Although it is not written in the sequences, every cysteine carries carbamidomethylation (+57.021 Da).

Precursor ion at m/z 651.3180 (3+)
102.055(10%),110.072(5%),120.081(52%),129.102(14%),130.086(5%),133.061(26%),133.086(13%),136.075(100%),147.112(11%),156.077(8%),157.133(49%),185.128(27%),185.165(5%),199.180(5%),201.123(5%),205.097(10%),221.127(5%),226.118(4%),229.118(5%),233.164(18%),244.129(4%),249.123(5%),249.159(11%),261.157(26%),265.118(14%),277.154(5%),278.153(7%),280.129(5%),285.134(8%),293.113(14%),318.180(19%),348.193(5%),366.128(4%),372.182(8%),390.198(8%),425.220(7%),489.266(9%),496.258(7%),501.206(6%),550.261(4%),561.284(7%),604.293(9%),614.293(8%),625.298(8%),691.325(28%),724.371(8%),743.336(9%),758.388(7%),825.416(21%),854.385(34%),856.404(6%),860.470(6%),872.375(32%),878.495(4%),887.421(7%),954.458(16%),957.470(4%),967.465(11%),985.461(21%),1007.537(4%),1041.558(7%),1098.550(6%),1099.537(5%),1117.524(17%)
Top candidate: FHSEIEELLYSDVENK
How sure: 0.99
Chemical formula: C87H130N20O31
Monoisotopic mass: 1950.9211 Da
Matched intensity: 54%
Neutral mass: 1950.932 Da
Stretches of unproven order: F1-H2, S3-E4
Fragment ions: 147.11 [y1], 261.16 [y2], 390.20 [y3], 489.27 [y4], 604.29 [y5], 691.33 [y6], 854.39 [y7], 967.47 [y8], 285.13 [b2], 501.21 [b4], 614.29 [b5], 743.34 [b6], 872.38 [b7], 985.46 [b8], 1098.55 [b9], 129.10 [y1-H2O], 130.09 [y1-NH3], 244.13 [y2-NH3], 957.47 [a8], 201.12 [int(VE-CO)], 229.12 [int(VE)], 249.16 [int(LY-CO)], 277.15 [int(LY)], 366.13 [int(YSD)], 102.06 [imm(E)], 110.07 [imm(H)], 120.08 [imm(F)], 136.08 [imm(Y)]

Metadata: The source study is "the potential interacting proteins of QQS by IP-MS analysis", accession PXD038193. Sample species: Arabidopsis thaliana. Sample conditions: material: anthers; time: flower stage 12-15; genotype: wild type; extract: anti-FLAG immunoprecipitation. Enzyme used for proteolysis: trypsin. Instrument = LTQ; fragmentation = HCD.